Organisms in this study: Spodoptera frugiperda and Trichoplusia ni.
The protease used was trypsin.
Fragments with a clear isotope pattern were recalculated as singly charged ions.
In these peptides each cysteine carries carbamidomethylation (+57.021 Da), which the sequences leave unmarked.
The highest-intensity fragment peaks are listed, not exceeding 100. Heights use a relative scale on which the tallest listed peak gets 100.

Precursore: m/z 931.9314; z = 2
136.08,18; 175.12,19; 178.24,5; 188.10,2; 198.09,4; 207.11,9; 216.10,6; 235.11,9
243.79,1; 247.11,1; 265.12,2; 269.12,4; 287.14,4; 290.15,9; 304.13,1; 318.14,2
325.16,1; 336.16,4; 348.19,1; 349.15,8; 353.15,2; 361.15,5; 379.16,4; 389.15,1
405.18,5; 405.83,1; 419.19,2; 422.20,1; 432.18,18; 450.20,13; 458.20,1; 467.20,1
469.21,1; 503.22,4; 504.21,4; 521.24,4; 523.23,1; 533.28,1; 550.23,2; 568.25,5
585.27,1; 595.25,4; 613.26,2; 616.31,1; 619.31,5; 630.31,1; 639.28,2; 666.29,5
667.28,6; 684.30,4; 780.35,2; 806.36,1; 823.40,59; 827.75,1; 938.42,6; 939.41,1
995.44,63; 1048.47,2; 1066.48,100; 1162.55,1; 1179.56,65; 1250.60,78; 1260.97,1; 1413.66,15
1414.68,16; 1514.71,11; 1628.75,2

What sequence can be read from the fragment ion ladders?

At charge 2+, a precursor m/z of 931.9314 gives a neutral mass of 1861.848 Da.

y series, read from the C-terminus, starting from water plus a proton (19.018):
y1 175.12: +156.10 = R
y2 290.15: +115.03 = D
y3 419.19: +129.04 = E
y5 619.31: +200.12 = a mass that would fit L/I + S, or T + V
y7 823.40: +204.09 = a mass that would fit F + G
y8 938.42: +115.02 = D
y9 995.44: +57.02 = G
y10 1066.48: +71.04 = A
y11 1179.56: +113.08 = L/I
y12 1250.60: +71.04 = A
y13 1413.66: +163.06 = Y
y14 1514.71: +101.05 = T
y15 1628.75: +114.04 = N
From the last y ion up to MH+: 234.11 = a mass that would fit A + Y, or F + S, or H + P

Start at 1.007 (a proton) and follow the b series from the N-terminus:
b2 235.11: +234.10 = a mass that would fit A + Y, or F + S, or H + P
b3 349.15: +114.04 = N
b4 450.20: +101.05 = T
b5 613.26: +163.06 = Y
b6 684.30: +71.04 = A

These singly charged ions give only part of the sequence: [234.10]NTYALAGD[204.09][200.12]EDR. Any L could be I.

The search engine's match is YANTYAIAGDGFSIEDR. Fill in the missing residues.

- YA: calculated 234.100, observed 234.10
- GF: calculated 204.090, observed 204.09
- SI: calculated 200.116, observed 200.12
Calculated mass 1861.848 Da; observed 1861.848 Da.

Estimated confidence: near certain, 99%
Matched peaks: y10 1066.48; y12 1250.60; y11 1179.56; y9 995.44; y7 823.40; y1 175.12; b4-H2O 432.18; imm. Y 136.08; y13 M+1 1414.68; y13 1413.66; b4 450.20; y14 1514.71; b2 235.11; a2 207.11; y2 290.15; b3 349.15; y8 938.42; int NT 216.10; int NTY-H2O 361.15; y5 619.31; b6-H2O 666.29; int TYA 336.16; int ANT-H2O 269.12; int ANT 287.14; b6 684.30; b5-H2O 595.25; int NTY 379.16; int NT-H2O 198.09; y3 419.19; int NT-CO 188.10; y10-H2O 1048.47; b5 613.26; int TYA-H2O 318.14; b7-NH3 780.35; int TY 265.12; y15 1628.75; a5 585.27; a4 422.20; int TY-H2O 247.11; y7-NH3 806.36; int YAI 348.19